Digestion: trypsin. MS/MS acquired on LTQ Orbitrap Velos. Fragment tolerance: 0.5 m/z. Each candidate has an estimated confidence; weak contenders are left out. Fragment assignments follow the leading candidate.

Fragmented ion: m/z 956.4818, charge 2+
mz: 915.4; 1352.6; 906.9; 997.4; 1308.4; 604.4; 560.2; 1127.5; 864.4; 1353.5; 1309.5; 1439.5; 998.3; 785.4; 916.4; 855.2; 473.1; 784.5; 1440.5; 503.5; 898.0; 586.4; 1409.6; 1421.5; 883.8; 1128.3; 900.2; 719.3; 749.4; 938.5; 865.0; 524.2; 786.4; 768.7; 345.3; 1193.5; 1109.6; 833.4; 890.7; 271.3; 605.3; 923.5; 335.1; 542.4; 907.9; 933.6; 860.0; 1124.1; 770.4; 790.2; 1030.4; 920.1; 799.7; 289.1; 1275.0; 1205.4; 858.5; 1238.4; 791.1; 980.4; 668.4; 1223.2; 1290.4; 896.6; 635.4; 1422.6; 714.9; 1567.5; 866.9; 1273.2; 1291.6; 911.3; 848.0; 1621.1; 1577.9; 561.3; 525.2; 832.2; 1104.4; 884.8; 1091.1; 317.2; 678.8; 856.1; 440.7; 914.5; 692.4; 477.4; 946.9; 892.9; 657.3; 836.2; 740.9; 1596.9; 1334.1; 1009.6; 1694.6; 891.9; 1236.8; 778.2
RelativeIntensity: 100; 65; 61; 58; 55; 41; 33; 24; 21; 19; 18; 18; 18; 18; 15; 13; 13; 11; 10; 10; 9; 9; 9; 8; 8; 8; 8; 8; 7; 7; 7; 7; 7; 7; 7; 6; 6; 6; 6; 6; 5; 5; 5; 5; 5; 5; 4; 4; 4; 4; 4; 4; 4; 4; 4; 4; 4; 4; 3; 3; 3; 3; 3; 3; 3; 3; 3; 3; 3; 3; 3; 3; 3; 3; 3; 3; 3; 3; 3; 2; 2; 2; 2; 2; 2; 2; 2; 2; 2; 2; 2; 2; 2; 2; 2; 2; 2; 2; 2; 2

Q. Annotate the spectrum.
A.
m/z 335.1: y3
m/z 604.4: y6
m/z 719.3: y7
m/z 915.4: y9
m/z 1030.4: y10
m/z 1127.5: y11
m/z 1352.6: y13
m/z 1439.5: y14
m/z 784.5: y15^2
m/z 900.2: y17^2
m/z 473.1: b4
m/z 560.2: b5
m/z 657.3: b6
m/z 785.4: b7
m/z 997.4: b9
m/z 1193.5: b11
m/z 1308.4: b12
m/z 1409.6: b13
m/z 883.8: b17^2
m/z 864.4: b8-H2O
m/z 980.4: b9-NH3
m/z 561.3: b5+i
m/z 605.3: y6+i
m/z 786.4: b7+i
m/z 916.4: y9+i
m/z 998.3: b9+i
m/z 1309.5: b12+i
m/z 1353.5: y13+i
m/z 1440.5: y14+i

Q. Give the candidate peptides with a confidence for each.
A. IAC(+57.02)KSPQPDPVDTPASTK
Assignment confidence: 99%